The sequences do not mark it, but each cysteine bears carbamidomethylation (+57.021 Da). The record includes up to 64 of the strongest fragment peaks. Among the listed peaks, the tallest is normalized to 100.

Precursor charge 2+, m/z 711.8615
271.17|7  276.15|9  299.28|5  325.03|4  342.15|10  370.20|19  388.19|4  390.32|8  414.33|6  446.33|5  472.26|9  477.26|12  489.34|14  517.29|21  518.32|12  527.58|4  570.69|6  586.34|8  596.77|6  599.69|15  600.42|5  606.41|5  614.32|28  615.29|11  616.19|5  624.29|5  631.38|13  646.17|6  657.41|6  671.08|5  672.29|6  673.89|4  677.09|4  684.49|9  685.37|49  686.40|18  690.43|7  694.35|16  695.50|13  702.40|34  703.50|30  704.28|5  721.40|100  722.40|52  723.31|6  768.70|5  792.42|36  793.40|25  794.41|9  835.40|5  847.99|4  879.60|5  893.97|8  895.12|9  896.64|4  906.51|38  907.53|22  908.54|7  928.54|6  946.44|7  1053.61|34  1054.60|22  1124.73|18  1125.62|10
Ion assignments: y2 (276.15) | y3 (390.32) | y4 (477.26) | y5 (624.29) | y6 (721.40) | y7 (792.42) | y8 (906.51) | y9 (1053.61) | y10 (1124.73) | b4 (299.28) | b5 (370.20) | b6 (517.29) | b7 (631.38) | b8 (702.40) | b10 (946.44) | y5-H2O (606.41) | b7-NH3 (614.32) | b8-NH3 (685.37) | b10-H2O (928.54) | a4 (271.17) | a6 (489.34) | b7-NH3 13C (615.29) | b8-NH3 13C (686.40) | y6 13C (722.40) | y8 13C (907.53) | y9 13C (1054.60) | y10 13C (1125.62)
Leading candidate: AGVAAFNAPFSNTR
How sure: 99%
Formula: C63H95N19O19
Intensity explained: 67%
Bonds covered: 9 of 13
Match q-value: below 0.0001
Organism: Cutibacterium granulosum
Neutral mass: 1421.708 Da

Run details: The material is from Cutibacterium granulosum DSM 20700. Cleavage enzyme: trypsin. Mass spectrometer Orbitrap Fusion Lumos, fragmentation CID. Fragment tolerance: 0.5 m/z.